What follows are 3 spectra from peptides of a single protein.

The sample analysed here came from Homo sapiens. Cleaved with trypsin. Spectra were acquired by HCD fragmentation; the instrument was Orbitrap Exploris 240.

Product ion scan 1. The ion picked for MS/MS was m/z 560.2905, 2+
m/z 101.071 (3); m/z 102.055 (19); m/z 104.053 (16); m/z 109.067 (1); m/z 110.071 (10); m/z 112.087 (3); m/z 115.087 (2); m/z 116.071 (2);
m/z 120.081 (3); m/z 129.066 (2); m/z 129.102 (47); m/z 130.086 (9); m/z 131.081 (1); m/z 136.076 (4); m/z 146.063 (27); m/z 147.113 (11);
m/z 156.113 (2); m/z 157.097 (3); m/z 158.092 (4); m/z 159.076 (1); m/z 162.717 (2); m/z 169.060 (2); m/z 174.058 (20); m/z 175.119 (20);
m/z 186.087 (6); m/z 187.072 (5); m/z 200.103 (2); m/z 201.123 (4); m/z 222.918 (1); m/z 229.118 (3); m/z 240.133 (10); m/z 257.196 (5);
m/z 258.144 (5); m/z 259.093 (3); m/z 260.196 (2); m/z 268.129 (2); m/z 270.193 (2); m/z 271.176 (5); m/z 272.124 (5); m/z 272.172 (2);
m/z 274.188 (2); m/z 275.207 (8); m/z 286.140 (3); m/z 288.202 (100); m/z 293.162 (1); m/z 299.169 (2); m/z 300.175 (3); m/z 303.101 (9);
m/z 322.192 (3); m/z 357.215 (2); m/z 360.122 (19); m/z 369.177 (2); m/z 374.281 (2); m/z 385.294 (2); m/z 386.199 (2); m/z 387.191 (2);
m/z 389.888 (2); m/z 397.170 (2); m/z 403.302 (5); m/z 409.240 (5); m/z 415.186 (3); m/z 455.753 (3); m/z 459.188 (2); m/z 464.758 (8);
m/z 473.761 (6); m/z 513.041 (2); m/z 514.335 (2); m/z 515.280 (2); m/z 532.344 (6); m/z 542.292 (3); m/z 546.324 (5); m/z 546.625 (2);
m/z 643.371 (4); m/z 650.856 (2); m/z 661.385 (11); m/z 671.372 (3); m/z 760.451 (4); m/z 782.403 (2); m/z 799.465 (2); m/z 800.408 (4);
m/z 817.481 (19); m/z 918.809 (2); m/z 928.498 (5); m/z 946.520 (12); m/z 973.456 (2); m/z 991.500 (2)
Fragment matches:
| m/z | ion |
|---|---|
| 102.055 | Imm-E |
| 104.053 | Imm-M |
| 129.102 | y1-H2O |
| 130.086 | y1-NH3 |
| 146.063 | a1 |
| 147.113 | y1 |
| 174.058 | b1 |
| 257.196 | y2-H2O |
| 268.129 | internal EGV-H2O |
| 275.207 | y2 |
| 286.140 | internal EGV |
| 303.101 | b2 |
| 322.192 | y5-H2O 2+ |
| 360.122 | b3 |
| 385.294 | y3-H2O |
| 403.302 | y3 |
| 409.240 | y7 2+ |
| 459.188 | b4 |
| 464.758 | y8-H2O 2+ |
| 473.761 | y8 2+ |
| 514.335 | y4-H2O |
| 515.280 | internal EEKK |
| 532.344 | y4 |
| 643.371 | y5-H2O |
| 661.385 | y5 |
| 760.451 | y6 |
| 799.465 | y7-H2O |
| 817.481 | y7 |
| 928.498 | y8-H2O |
| 946.520 | y8 |
| 973.456 | b8 |
Sequence: (ac)-MEGVEEKKK
P(correct): 0.99
Other possibilities: none close

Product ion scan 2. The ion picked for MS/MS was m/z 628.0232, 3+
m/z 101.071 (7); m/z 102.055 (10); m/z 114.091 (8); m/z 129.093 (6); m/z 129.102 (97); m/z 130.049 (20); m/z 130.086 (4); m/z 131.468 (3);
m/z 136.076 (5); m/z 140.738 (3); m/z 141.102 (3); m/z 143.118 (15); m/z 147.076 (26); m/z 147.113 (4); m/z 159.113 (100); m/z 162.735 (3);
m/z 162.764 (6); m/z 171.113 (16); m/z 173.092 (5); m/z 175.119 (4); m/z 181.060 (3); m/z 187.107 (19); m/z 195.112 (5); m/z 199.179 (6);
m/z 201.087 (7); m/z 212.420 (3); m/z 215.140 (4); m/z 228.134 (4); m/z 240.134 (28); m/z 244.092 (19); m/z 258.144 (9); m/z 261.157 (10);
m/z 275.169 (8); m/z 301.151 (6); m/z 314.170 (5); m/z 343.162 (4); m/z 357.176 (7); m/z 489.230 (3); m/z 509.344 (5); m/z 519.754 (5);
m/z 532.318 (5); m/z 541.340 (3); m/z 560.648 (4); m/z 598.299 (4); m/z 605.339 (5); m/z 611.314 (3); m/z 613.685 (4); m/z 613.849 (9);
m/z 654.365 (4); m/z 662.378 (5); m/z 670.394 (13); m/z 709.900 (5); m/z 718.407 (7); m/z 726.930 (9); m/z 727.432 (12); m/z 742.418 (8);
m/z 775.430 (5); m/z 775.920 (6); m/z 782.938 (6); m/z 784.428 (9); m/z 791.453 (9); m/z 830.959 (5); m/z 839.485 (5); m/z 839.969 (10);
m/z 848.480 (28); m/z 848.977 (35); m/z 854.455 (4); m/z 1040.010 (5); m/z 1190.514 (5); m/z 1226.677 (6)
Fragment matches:
| m/z | ion |
|---|---|
| 102.055 | Imm-E |
| 129.102 | y1-H2O |
| 130.086 | y1-NH3 |
| 136.076 | Imm-Y |
| 147.113 | y1 |
| 159.113 | a2 |
| 187.107 | b2 |
| 261.157 | y2 |
| 301.151 | b3 |
| 343.162 | internal VNE |
| 357.176 | internal NEL |
| 532.318 | y9 2+ |
| 605.339 | y10-NH3 2+ |
| 613.849 | y10 2+ |
| 670.394 | y11 2+ |
| 726.930 | y12 2+ |
| 727.432 | y12 2+ iso1 |
| 782.938 | y13-NH3 2+ |
| 791.453 | y13 2+ |
| 839.485 | y14-H2O 2+ |
| 839.969 | y14-NH3 2+ |
| 848.480 | y14 2+ |
| 848.977 | y14 2+ iso1 |
| 1226.677 | y10 |
Sequence: SVNELIYKRGYGKINK
P(correct): 0.99
Other possibilities: none close

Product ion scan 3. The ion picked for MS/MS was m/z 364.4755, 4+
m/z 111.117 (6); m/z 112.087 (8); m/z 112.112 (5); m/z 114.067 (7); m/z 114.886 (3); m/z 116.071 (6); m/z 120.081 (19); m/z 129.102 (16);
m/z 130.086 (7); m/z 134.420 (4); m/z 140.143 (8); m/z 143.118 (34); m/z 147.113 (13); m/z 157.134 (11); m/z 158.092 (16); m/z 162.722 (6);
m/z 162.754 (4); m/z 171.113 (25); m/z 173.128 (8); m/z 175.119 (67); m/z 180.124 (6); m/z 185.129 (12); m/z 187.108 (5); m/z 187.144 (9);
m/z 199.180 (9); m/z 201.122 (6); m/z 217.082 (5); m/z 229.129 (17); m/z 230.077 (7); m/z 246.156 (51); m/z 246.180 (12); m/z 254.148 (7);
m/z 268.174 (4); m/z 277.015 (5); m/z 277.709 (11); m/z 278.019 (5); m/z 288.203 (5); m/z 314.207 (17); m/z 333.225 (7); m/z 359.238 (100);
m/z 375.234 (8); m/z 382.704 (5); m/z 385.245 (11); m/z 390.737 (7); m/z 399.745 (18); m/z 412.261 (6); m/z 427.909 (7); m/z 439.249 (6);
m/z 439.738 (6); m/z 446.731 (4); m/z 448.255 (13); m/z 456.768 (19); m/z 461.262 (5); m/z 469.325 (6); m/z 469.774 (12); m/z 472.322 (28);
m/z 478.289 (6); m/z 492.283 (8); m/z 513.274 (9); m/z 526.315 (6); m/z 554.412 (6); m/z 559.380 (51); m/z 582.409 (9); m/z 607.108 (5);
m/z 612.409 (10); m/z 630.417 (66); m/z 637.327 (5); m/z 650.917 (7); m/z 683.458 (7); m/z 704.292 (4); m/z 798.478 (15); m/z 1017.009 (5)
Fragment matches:
| m/z | ion |
|---|---|
| 112.087 | Imm-R-NH3 |
| 157.134 | internal IA-CO |
| 158.092 | y1-NH3 |
| 175.119 | y1 |
| 180.124 | y3 2+ |
| 185.129 | internal IA |
| 217.082 | internal TD |
| 229.129 | y2-NH3 |
| 230.077 | internal DN |
| 246.156 | y2 |
| 268.174 | b2-NH3 |
| 333.225 | b6-H2O 2+ |
| 359.238 | y3 |
| 390.737 | b7-H2O 2+ |
| 399.745 | b7 2+ |
| 448.255 | b8-NH3 2+ |
| 456.768 | b8 2+ |
| 469.325 | b4 |
| 472.322 | y4 |
| 492.283 | b9 2+ |
| 554.412 | a5 |
| 582.409 | b5 |
| 683.458 | b6 |
| 798.478 | b7 |
Sequence: KRIALTDNALIAR
P(correct): 0.99
Other possibilities: none close

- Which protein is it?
  Large ribosomal subunit protein uL30 (RPL7, P18124).

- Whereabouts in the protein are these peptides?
  MEGVEEKKK (1-9), SVNELIYKRGYGKINK (149-164), KRIALTDNALIAR (165-177).

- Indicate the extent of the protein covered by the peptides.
  38 of 248 residues (15%).